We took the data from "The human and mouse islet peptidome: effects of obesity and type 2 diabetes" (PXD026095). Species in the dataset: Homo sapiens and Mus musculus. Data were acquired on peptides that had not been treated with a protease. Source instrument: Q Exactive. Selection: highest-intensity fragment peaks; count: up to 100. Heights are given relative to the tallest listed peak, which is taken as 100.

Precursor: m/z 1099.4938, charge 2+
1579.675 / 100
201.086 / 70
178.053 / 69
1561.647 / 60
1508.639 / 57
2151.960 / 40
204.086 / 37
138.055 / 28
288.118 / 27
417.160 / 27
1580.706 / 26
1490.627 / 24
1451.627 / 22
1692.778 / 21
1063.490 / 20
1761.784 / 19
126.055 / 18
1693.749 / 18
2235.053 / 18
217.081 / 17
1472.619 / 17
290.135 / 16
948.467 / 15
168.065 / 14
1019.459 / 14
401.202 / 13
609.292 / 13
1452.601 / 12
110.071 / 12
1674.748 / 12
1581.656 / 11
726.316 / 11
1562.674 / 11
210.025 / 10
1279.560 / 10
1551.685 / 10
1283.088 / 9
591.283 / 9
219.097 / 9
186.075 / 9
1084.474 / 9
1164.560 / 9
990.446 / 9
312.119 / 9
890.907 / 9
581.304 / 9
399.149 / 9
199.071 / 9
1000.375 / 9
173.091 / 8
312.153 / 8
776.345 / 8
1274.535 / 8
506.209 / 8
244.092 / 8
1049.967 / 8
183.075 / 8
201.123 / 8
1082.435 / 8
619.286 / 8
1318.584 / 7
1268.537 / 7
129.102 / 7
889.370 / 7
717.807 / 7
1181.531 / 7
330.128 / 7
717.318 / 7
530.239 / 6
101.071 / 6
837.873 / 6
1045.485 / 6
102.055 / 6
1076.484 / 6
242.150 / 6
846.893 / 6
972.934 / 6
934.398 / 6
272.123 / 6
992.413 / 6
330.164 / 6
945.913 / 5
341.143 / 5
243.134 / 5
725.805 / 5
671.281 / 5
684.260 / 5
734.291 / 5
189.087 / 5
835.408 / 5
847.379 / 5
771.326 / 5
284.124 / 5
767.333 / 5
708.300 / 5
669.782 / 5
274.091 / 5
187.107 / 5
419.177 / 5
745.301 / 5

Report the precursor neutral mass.
It is 2196.973 Da, since (m/z − 1.00728) × 2 gives that value.

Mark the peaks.
ion	m/z
immonium Q	101.071
a(1)	102.055
immonium H	110.071
internal DT-CO	189.087
internal DT-H2O	199.071
y(2)-H2O	201.086
internal LS	201.123
internal DT	217.081
y(2)	219.097
internal LQ	242.150
b(2)	243.134
internal DGA	244.092
y(3)-H2O	272.123
internal SEA	288.118
y(3)	290.135
internal EAE-H2O	312.119
internal LDT-H2O	312.153
internal EAE	330.128
internal LDT	330.164
internal ALSE	401.202
internal SEAE	417.160
y(4)	419.177
y(5)	506.209
a(5)	581.304
b(5)-H2O	591.283
b(5)	609.292
y(6)	619.286
b(13)-H2O++	717.318
b(13)-NH3++	717.807
b(13)++	726.316
b(7)	835.408
b(16)-H2O++	837.873
b(16)++	846.893
b(18)-H2O++	945.913
b(8)	948.467
b(19)++	990.446
b(9)-H2O	1045.485
b(9)	1063.490
b(10)	1164.560
b(11)	1279.560
b(12)-H2O	1318.584
b(13)	1451.627
b(14)-H2O	1490.627
b(14)	1508.639
a(15)	1551.685
b(15)-H2O	1561.647
b(15)-NH3	1562.674
b(15)	1579.675
b(16)-H2O	1674.748
b(16)	1692.778
b(17)-H2O	1761.784

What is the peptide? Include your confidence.
ELQTHPELDTDGDGALSEAEA (confidence 0.99)

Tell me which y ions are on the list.
y2, y3, y4, y5 and y6.

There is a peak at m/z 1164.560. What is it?
That peak, m/z 1164.560, is b(10): the first 10 residues (ELQTHPELDT), charge 1+.